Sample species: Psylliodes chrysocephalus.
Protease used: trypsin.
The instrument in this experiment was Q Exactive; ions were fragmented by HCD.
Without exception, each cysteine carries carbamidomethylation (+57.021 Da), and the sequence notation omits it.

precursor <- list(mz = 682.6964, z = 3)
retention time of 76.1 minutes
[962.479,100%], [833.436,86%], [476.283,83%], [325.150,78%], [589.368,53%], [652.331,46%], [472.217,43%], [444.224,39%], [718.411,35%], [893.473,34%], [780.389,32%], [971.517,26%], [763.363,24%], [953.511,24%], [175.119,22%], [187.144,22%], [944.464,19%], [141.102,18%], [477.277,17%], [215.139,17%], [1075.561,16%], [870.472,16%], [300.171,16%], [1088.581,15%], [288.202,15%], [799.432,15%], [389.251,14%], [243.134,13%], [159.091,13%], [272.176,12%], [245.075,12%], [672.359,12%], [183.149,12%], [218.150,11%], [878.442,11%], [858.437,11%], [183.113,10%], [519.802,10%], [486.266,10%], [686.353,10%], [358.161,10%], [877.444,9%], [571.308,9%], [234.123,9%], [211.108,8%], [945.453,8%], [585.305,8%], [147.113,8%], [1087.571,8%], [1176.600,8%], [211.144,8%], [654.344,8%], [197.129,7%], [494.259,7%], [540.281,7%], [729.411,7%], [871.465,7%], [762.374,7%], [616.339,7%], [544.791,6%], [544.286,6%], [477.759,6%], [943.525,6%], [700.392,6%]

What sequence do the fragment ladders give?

The precursor sits at m/z 682.6964 with charge 3+, so the neutral mass is 2045.067 Da.

y series from the C-terminal end, starting value H2O + H+ (19.018):
y1 175.119: +156.101 = R
y2 288.202: +113.083 = L/I
y3 389.251: +101.049 = T
y4 476.283: +87.032 = S
y5 589.368: +113.085 = L/I
y6 718.411: +129.043 = E
y7 833.436: +115.025 = D
y8 962.479: +129.043 = E
y9 1075.561: +113.082 = L/I
y10 1176.600: +101.039 = T
What is left from the last y ion to MH+: 869.47 = a gap, left open

b ladder as read from the N-terminus, with a proton (1.007) as the base:
b2 300.171: +299.164 = tentatively L/I + W, order unknown
b 686.353: +386.182 = a gap, left open
b 799.432: +113.079 = L/I
b 870.472: +71.040 = A
b 971.517: +101.045 = T

So far the sequence reads {299.164}{386.182}LATLEDELSTLR, with masses in place of the unread parts. I and L are not distinguished.

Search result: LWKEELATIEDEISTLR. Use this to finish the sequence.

LW accounts for the 299.164 gap (calc. 299.163).
KEE accounts for the 386.182 gap (calc. 386.180).
Total: 2045.068 Da calculated, 2045.067 Da from the precursor.

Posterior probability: 0.99
Peak identities: immonium W = 159.091; y1 = 175.119; internal TI-CO = 187.144; internal TI-H2O = 197.129; internal TI = 215.139; internal EL = 243.134; internal ED = 245.075; a2 = 272.176; y2 = 288.202; b2 = 300.171; internal IED = 358.161; y3 = 389.251; internal WKE = 444.224; y4 = 476.283; b8++ = 486.266; b4-NH3 = 540.281; y5 = 589.368; y12-NH3++ = 672.359; b5 = 686.353; y6-H2O = 700.392; y6 = 718.411; b6 = 799.432; y7 = 833.436; b7 = 870.472; a8 = 943.525; y8-H2O = 944.464; y8-NH3 = 945.453; b8-H2O = 953.511; y8 = 962.479; b8 = 971.517; y9 = 1075.561; y10 = 1176.600